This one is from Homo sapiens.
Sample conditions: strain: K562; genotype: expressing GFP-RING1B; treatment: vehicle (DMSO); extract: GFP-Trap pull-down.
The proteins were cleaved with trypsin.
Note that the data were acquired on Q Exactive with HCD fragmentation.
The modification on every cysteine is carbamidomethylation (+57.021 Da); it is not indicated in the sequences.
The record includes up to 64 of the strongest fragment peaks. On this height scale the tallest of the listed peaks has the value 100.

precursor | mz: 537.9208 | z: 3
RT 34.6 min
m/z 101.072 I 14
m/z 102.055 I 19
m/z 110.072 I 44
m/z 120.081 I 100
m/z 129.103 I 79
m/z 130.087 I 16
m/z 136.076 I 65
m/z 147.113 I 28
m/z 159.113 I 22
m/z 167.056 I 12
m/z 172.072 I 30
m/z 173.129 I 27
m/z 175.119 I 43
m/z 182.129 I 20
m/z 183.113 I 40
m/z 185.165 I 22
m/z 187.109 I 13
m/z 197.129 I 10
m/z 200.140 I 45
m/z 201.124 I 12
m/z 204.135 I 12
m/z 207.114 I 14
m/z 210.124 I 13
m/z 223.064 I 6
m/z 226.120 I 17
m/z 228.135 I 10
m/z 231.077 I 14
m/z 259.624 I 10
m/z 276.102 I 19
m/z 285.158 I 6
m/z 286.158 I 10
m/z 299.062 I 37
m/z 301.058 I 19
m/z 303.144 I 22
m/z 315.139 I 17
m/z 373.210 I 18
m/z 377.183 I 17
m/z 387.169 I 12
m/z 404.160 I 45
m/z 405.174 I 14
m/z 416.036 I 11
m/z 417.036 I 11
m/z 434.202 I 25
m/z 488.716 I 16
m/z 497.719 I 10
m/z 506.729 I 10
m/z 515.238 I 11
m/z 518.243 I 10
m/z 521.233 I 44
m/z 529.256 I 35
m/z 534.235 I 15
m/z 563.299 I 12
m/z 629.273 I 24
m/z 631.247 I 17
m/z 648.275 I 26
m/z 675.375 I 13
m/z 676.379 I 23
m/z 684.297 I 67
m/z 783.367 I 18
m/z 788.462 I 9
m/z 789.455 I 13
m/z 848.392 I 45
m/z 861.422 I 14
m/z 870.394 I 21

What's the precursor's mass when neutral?
With 1.00728 as the proton mass, (m/z − 1.00728) × 3 = 1610.741 Da.

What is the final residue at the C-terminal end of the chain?
R, that is, arginine.

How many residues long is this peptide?
14 residues.

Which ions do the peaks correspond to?
y1 +R = 175.12, y3 +SD = 377.18, y4 +G = 434.20, y5 +S = 521.23, y6 +Y = 684.30, y7 +V = 783.37, y8 +S = 870.39, b2 +M(ox)Q = 276.10, b3 +Q = 404.16, b5 +PQ = 629.27, Imm-Q = 101.07, Imm-Y = 136.08

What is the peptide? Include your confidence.
M(ox)QQPQISVYSGSDR - 99%

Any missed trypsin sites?
No, none.

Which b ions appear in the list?
b2, b3 and b5.

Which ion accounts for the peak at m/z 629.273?
The peak at m/z 629.273 belongs to b5, i.e. the first 5 residues (MQQPQ), charge 1+.

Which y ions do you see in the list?
y1, y3, y4, y5, y6, y7 and y8.